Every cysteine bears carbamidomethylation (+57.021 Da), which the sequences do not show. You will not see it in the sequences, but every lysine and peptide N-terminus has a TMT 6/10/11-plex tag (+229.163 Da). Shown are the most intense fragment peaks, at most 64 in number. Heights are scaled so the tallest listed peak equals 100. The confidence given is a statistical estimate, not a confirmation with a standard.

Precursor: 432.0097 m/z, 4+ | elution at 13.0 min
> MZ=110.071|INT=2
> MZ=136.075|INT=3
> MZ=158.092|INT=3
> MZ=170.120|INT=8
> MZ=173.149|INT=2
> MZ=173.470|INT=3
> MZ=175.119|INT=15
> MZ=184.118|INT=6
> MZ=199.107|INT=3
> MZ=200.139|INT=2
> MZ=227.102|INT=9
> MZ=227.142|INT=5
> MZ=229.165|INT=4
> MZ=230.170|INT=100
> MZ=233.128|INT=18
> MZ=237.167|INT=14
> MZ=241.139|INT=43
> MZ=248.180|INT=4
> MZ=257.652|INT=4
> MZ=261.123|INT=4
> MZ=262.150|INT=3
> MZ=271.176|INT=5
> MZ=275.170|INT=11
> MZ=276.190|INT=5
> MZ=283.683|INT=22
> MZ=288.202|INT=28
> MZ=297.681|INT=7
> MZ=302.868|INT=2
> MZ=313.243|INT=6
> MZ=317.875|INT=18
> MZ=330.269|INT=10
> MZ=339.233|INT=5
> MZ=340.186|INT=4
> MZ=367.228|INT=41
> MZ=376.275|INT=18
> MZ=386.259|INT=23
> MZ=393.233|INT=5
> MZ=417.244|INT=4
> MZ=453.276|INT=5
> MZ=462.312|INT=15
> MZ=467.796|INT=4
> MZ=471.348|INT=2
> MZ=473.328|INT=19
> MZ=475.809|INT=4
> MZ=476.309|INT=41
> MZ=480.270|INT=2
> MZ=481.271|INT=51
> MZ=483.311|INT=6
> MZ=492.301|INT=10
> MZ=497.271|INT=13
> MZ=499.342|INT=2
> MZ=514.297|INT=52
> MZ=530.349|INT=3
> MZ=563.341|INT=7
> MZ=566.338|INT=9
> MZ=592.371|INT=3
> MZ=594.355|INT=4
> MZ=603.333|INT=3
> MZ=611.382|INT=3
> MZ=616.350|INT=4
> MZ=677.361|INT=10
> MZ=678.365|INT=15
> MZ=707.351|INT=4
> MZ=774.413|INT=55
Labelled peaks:
m/z 175.119: y1+ +R
m/z 288.202: y2+ +I
m/z 417.244: y3+ +E
m/z 514.297: y4+ +P
m/z 257.652: y4++
m/z 677.361: y5+ +Y
m/z 774.413: y6+ +P
m/z 566.338: y7++ +K
m/z 367.228: b1+ +H
m/z 184.118: b1++
m/z 481.271: b2+ +N
m/z 241.139: b2++
m/z 594.355: b3+ +L
m/z 297.681: b3++
m/z 476.309: b4++ +K
m/z 317.875: b4+++
m/z 158.092: y1-NH3+
m/z 271.176: y2-NH3+
m/z 497.271: y4-NH3+
m/z 467.796: b4-NH3++
m/z 339.233: a1+
m/z 453.276: a2+
m/z 199.107: PE-CO internal
m/z 227.102: PE internal
m/z 233.128: PY-CO internal
m/z 261.123: PY internal
m/z 340.186: PEI internal
m/z 471.348: LK internal
m/z 110.071: Imm-H
m/z 136.075: Imm-Y
m/z 230.170: whole tag
Candidates:
1) HNLKPYPEIR	99%
Modifications: only the fixed ones; Formula: C74[13C]8H131N19[15N]2O19; Calculated mass: 1724.0139 Da; Mass error: -2.4 ppm; Explained intensity: 70%; Cleavages seen: 9 of 9; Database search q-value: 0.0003; Protein: Uncharacterized protein (CTHT_0035430, G0S6S5)

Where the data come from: Species of origin: Thermochaetoides thermophila. The sample: strain: CGMCC 3.17990; material: mycelium; medium: CCM medium; time: 3 days growth; temperature: 30, 50 and 55 °C mixed in one TMT set; fraction: 1. enzyme=trypsin. Note that the data were acquired on Q Exactive Plus with HCD fragmentation.